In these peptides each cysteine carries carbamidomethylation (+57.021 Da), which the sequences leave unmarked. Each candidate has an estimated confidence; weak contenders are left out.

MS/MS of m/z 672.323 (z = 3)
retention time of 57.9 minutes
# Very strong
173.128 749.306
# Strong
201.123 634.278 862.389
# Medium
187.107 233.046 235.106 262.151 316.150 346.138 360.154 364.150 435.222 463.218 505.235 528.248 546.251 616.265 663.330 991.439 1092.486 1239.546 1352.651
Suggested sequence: SIFSEVIFTELDENESR
Confidence: secure
Alternative assignments: -
Modified residues: none
Intensity explained: 92%
Cleavages seen: 11 of 16
Measured neutral mass: 2013.947 Da
Interpreted peaks:
  173.128 a2
  201.123 b2
  235.106 int(FS)
  262.151 y2
  316.150 int(SEV)
  346.138 int(FSE-H2O)
  364.150 int(FSE)
  435.222 b4
  463.218 int(FSEV)
  505.235 y4
  546.251 b5-H2O
  616.265 y5-H2O
  634.278 y5
  663.330 b6
  749.306 y6
  862.389 y7
  991.439 y8
  1092.486 y9
  1239.546 y10

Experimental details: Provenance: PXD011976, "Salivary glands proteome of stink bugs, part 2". Species: Nezara viridula. Recorded for this sample: material: salivary glands; sex and stage: mature female; extract: soluble protein extract, trypsin digest. Digestion protease: trypsin. Acquisition was done on Q Exactive Plus.